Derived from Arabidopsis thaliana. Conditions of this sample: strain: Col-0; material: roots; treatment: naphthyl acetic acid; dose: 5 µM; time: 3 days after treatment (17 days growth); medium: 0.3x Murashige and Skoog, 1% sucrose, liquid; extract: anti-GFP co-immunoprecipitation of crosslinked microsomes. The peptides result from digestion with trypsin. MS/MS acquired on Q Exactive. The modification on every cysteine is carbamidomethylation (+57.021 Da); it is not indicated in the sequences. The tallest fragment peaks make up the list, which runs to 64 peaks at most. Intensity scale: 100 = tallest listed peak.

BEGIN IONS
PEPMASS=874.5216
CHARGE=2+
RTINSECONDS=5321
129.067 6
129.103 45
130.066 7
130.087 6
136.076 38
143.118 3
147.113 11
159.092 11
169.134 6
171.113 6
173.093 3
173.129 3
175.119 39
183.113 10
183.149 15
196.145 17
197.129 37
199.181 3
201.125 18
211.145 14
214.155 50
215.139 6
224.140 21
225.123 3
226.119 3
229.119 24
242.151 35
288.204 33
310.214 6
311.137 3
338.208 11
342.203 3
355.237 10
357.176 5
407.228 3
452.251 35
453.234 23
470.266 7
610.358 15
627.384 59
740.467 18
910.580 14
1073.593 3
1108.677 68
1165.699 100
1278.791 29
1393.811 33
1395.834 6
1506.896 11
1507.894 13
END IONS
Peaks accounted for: y1 +R 175.119, y2 +I 288.204, y5 +PLE 627.384, y6 +L 740.467, y8 +GL 910.580, y10 +PT 1108.677, y11 +G 1165.699, y12 +L 1278.791, y13 +D 1393.811, y14 +I 1506.896, b2 +QL 242.151, b3 +I 355.237, b4 +D 470.266, y5-17 610.358, b2-18 224.140, b2-17 225.123, b3-17 338.208, b4-18 452.251, b4-17 453.234, a2 214.155, int(LG-28) 143.118, int(LG) 171.113, int(LP-28) 183.149, int(ID-28) 201.125, int(LP) 211.145, int(ID) 229.119, int(LID) 342.203, y14 isotope 1507.894
Putative peptide: QLIDLGPTGLLPLEIR (firm, 99%)
Calculated monoisotopic mass: 1747.0244 Da | Mass error: +2.4 ppm | Backbone bonds with an ion: 10 of 15 | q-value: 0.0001 | Observed mass: 1747.029 Da | Residues the ladder does not order: Q1-L2, P7-T8, G9-L10, P12-E14